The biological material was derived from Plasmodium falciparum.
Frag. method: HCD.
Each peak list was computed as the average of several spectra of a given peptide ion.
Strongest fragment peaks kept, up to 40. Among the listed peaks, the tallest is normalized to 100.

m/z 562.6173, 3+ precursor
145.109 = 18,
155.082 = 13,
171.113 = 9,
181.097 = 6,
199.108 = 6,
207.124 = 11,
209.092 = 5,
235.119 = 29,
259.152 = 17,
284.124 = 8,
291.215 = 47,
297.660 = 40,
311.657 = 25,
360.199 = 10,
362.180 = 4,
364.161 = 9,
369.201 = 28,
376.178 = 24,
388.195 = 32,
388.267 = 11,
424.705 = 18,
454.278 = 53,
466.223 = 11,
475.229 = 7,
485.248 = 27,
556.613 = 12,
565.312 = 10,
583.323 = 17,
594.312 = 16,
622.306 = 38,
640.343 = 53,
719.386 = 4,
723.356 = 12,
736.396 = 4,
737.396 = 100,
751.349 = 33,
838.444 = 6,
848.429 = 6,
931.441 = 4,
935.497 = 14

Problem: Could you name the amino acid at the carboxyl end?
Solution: K, that is, lysine.

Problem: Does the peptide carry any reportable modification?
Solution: Yes, the following: an iTRAQ 4-plex tag on the N-terminus and an iTRAQ 4-plex tag on K12.

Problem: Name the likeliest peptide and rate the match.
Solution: [+144.1021]-NEPHEPTPGEYK[+144.1021], almost certain, 99%

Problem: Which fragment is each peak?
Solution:
145.109: intact tag
155.082: internal PG
171.113: internal PT-CO
181.097: internal PT-H2O
199.108: internal PT
207.124: internal PH-CO
235.119: internal PH
259.152: b1
284.124: internal PGE
291.215: y1
311.657: b4++
360.199: a2
364.161: internal EPH
369.201: y5++
376.178: b5++
388.195: b2
424.705: b6++
454.278: y2
466.223: b7-H2O++
475.229: b7++
485.248: b3
556.613: parent-H2O+++
565.312: y3-H2O
583.323: y3
594.312: a4
622.306: b4
640.343: y4
719.386: y5-H2O
723.356: a5
737.396: y5
751.349: b5
838.444: y6
931.441: b7-H2O
935.497: y7

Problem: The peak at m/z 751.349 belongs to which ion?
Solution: m/z 751.349 is labelled b5, which refers to the first 5 residues (NEPHE), charge 1+.